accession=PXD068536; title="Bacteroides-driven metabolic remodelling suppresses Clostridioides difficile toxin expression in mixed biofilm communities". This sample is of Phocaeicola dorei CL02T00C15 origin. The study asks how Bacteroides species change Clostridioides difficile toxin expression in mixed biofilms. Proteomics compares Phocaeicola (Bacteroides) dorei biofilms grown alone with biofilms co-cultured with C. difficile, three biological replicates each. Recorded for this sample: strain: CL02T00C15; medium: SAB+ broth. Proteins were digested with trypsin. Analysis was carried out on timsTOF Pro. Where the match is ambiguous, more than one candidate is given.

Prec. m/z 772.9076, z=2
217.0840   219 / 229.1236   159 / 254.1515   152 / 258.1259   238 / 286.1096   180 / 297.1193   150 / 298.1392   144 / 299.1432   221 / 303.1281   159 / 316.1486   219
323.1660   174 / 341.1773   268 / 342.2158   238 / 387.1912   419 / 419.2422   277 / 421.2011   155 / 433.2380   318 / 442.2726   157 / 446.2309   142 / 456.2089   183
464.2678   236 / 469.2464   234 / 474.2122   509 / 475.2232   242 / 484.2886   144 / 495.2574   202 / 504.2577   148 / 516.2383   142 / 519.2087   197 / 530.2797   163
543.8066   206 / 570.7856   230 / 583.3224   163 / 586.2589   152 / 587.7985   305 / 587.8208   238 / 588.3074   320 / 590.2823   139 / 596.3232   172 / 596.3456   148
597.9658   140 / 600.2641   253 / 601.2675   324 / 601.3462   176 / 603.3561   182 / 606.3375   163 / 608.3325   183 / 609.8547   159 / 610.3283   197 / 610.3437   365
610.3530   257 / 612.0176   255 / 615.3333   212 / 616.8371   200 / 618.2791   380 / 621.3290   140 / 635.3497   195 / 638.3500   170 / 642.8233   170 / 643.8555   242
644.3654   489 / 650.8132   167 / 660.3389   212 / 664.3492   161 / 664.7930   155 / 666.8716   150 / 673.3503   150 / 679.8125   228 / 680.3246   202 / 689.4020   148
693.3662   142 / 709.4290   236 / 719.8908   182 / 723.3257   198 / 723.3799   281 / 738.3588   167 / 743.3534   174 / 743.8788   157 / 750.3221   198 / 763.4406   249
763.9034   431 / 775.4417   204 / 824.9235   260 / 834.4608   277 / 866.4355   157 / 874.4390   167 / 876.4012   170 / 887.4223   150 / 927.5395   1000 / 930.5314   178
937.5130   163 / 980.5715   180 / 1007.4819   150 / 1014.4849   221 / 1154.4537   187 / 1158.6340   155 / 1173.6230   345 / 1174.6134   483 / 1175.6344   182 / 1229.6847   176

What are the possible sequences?
DTVASGSPINAIMLR
How sure: 99%

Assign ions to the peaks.
y8 at 927.5395; b5 at 474.2122; precursor-H2O 2+ at 763.9034; b4 at 387.1912; b7 at 618.2791; y3 at 419.2422; b7-H2O at 600.2641; y8 2+ at 464.2678; b2 at 217.0840; b3 at 316.1486; y12 2+ at 615.3333; b5-H2O at 456.2089; y5 at 603.3561; y12 at 1229.6847; y12-H2O 2+ at 606.3375; int(ASGS) at 303.1281; y11 at 1158.6340; b3-H2O at 298.1392

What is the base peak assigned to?
For m/z 927.5395, the assignment is y8: the last 8 residues (PINAIMLR), charge 1+.